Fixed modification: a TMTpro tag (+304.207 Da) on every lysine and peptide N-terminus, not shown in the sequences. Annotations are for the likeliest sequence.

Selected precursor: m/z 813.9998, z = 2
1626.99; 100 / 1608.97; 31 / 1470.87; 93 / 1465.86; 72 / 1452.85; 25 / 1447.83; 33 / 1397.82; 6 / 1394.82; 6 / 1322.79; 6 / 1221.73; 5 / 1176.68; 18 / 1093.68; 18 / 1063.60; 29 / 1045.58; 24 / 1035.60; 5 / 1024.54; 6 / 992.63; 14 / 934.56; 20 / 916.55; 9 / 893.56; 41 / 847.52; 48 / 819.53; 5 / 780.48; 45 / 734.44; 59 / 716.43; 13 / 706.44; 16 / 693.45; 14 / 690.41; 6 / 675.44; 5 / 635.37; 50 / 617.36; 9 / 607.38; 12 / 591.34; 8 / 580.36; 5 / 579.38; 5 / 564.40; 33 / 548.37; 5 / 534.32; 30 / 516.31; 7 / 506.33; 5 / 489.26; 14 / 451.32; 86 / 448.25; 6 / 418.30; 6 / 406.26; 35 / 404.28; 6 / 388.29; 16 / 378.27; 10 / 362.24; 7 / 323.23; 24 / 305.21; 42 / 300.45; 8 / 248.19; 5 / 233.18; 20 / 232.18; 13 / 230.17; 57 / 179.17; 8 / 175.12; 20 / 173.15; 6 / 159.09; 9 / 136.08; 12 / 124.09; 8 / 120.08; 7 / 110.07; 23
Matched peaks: 451.32 y1 +K, 564.40 y2 +L, 693.45 y3 +E, 780.48 y4 +S, 893.56 y5 +L, 992.63 y6 +V, 1093.68 y7 +T, 1221.73 y8 +Q, 406.26 b1 +T, 534.32 b2 +Q, 635.37 b3 +T, 734.44 b4 +V, 847.52 b5 +L, 934.56 b6 +S, 1063.60 b7 +E, 1176.68 b8 +L, 675.44 y3-H2O, 516.31 b2-H2O, 617.36 b3-H2O, 716.43 b4-H2O, 916.55 b6-H2O, 1045.58 b7-H2O, 378.27 a1, 506.33 a2, 607.38 a3, 706.44 a4, 819.53 a5, 1035.60 a7, 1626.99 precursor, 305.21 whole tag
What it could be: {"TQTVLSELK": "high"}
Modifications: only the fixed ones | Explained intensity: 58% | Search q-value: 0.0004 | From protein: Sarcolemmal membrane-associated protein (SLMAP, Q14BN4) | Protein positions: 757-765 | Protein's organism: Homo sapiens | Residues the ladder does not order: none

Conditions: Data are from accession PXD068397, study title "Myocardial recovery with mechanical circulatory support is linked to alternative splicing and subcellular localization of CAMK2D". Material from Homo sapiens was analysed. Digested with trypsin. Recorded on Q Exactive HF-X. Fragment m/z values are singly charged equivalents where a charge could be assigned, and as recorded otherwise.